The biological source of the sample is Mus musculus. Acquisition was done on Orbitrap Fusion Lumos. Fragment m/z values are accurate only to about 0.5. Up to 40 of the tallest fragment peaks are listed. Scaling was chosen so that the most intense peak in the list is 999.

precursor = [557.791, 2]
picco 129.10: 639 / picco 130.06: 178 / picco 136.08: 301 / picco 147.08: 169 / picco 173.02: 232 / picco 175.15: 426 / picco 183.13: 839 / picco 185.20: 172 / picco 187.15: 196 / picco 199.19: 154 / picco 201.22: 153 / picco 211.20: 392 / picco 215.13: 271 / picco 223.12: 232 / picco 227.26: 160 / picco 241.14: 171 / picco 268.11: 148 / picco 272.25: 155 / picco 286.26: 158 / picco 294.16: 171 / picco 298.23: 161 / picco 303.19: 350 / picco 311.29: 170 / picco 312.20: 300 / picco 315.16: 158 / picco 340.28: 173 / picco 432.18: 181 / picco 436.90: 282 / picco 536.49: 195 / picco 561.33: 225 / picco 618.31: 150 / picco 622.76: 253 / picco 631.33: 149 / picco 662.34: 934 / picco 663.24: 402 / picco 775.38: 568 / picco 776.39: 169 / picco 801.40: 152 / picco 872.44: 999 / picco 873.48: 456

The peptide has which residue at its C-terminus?
R = arginine.

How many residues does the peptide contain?
Peptide length = 9 residues.

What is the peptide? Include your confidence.
(+42.01)-SLPLTEEQR
Estimated probability: 99%
Also possible: nothing close

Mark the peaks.
b1 130.06, y1 175.15, a2 215.13, y4-H2O++ 272.25, y2-NH3 286.26, y2 303.19, a3 312.20, b3 340.28, y3 432.18, y7++ 436.90, y4 561.33, y5 662.34, y5 isotope 663.24, y6 775.38, y6 isotope 776.39, y7 872.44, y7 isotope 873.48